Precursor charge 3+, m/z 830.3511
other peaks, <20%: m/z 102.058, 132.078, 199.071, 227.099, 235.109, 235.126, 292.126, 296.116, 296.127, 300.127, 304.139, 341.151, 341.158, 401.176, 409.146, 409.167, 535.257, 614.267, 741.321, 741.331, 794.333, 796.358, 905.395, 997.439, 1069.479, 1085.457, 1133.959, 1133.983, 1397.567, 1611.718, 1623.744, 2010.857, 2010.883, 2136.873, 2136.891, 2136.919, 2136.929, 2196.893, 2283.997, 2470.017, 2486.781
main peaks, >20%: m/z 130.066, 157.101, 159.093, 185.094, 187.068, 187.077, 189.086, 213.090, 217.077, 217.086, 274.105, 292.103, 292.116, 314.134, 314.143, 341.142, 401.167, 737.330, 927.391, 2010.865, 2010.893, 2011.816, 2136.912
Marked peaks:
| m/z | ion |
|---|---|
| 292.116 | y3 +SEG |
| 185.094 | b2 +SP |
| 314.134 | b3 +E |
| 401.167 | b4 +S |
| 741.321 | b7 +PDQ |
| 927.391 | b8 +W |
| 905.395 | b17 2+ |
| 2011.816 | b19 +SD |
| 187.068 | y2-H2O |
| 274.105 | y3-H2O |
| 296.127 | b3-H2O |
| 997.439 | b19-H2O 2+ |
| 1133.959 | b21-H2O 2+ |
| 157.101 | a2 |
| 341.151 | PDQ internal |
| 614.267 | PDQWS internal |
| 102.058 | immonium E |
| 159.093 | immonium W |
First choice: SPESPDQWSSSSPHSNVSDWSEG
Probability correct: 90%
Calculated monoisotopic mass: 2488.0051 Da
Precursor mass error: +10.6 ppm
Matched intensity: 35%
Protein match: Neurogenic locus notch homolog protein 1 (NOTCH1, P46531)
Protein positions: 2513-2535
Taxon: Homo sapiens
Observed mass: 2488.031 Da

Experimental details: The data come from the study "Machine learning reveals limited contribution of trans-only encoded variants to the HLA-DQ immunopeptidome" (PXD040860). The sample derives from Homo sapiens. The workflow contained no protease digestion step. Instrument used: TripleTOF 5600.